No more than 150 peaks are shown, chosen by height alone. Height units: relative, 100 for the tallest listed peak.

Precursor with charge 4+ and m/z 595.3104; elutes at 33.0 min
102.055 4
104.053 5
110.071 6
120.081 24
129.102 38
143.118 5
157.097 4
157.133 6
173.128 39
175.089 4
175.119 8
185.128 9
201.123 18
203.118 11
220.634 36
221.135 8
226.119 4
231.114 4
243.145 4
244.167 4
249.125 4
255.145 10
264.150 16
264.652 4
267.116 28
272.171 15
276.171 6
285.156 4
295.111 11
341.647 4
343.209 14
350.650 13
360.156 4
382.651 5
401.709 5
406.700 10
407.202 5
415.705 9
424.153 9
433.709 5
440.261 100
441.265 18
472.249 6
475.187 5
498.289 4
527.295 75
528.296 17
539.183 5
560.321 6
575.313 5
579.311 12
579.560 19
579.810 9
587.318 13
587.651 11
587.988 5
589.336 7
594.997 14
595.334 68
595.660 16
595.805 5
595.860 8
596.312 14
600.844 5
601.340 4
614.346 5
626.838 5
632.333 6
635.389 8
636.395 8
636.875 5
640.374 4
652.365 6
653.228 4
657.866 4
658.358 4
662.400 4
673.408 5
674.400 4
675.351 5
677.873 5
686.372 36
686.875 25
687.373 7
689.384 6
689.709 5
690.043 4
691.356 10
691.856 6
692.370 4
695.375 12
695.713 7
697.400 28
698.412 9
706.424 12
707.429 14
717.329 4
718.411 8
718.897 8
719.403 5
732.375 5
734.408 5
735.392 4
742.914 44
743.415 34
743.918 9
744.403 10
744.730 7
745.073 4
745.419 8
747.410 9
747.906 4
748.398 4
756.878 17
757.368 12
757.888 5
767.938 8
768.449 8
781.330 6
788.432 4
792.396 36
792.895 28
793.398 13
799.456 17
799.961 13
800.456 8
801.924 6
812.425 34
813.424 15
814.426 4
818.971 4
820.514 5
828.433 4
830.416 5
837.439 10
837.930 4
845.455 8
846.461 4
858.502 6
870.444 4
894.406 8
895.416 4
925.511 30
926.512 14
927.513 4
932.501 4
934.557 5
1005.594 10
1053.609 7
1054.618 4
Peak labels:
m/z 175.119: y1 +R
m/z 272.171: y2 +P
m/z 343.209: y3 +A
m/z 440.261: y4 +P
m/z 220.634: y4²⁺
m/z 527.295: y5 +S
m/z 264.150: y5²⁺
m/z 640.374: y6 +I
m/z 697.400: y7 +G
m/z 812.425: y8 +D
m/z 925.511: y9 +L
m/z 1053.609: y10 +K
m/z 600.844: y11²⁺ +F
m/z 657.866: y12²⁺ +N
m/z 686.372: y13²⁺ +G
m/z 742.914: y14²⁺ +L
m/z 799.456: y15²⁺ +L
m/z 652.365: y18³⁺ +DNK
m/z 695.375: y19³⁺ +E
m/z 744.403: y20³⁺ +F
m/z 295.111: b2 +M(ox)F
m/z 424.153: b3 +E
m/z 539.183: b4 +D
m/z 653.228: b5 +N
m/z 894.406: b7 +KL
m/z 255.145: y2-NH3
m/z 734.408: y14-NH3²⁺
m/z 231.114: b2-CH4SO
m/z 360.156: b3-CH4SO
m/z 382.651: b6-NH3²⁺
m/z 267.116: a2
m/z 579.311: precursor-CH4SO⁴⁺
m/z 173.128: internal IS-CO
m/z 201.123: internal IS
m/z 243.145: internal NK
m/z 276.171: internal FK
m/z 285.156: internal LGN
m/z 102.055: imm. E
m/z 104.053: imm. M
m/z 120.081: imm. F
m/z 221.135: y4²⁺ M+1
m/z 264.652: y5²⁺ M+1
m/z 441.265: y4 M+1
m/z 528.296: y5 M+1
m/z 579.560: precursor-CH4SO⁴⁺ M+1
m/z 579.810: precursor-CH4SO⁴⁺ M+2
m/z 601.340: y11²⁺ M+1
m/z 686.875: y13²⁺ M+1
m/z 687.373: y13²⁺ M+2
m/z 695.713: y19³⁺ M+1
m/z 743.415: y14²⁺ M+1
m/z 743.918: y14²⁺ M+2
m/z 799.961: y15²⁺ M+1
m/z 800.456: y15²⁺ M+2
m/z 813.424: y8 M+1
m/z 814.426: y8 M+2
m/z 895.416: b7 M+1
m/z 926.512: y9 M+1
m/z 927.513: y9 M+2
m/z 1054.618: y10 M+1
Suggested sequence: M(ox)FEDNKLLGNFKLDGISPAPR
Confidence in the match: very strong, 99%
Other possibilities: none in contention
Mods: oxidation on M1; Chemical formula: C106H168N28O32S; Theoretical neutral mass: 2377.2100 Da; Precursor error: +1.0 ppm; Matched intensity: 55%; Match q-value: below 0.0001; Source protein: Chaperone protein DnaK (dnaK, B2UKV6); Residues: 444-464; Organism: Akkermansia muciniphila; Measured neutral mass: 2377.212 Da; Order taken from the database: none

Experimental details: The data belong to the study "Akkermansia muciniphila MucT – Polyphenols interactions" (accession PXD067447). The biological source of the sample is Akkermansia muciniphila ATCC BAA-835. Cell pellets lysed by sonication in Tris buffer, proteins reduced, alkylated and trypsin digested; peptides analysed by nanoLC-MS/MS on an nLC1000 with an Orbitrap Exploris 480. Protein cleavage by trypsin. Spectra were acquired by HCD fragmentation; the instrument was Orbitrap Exploris 480.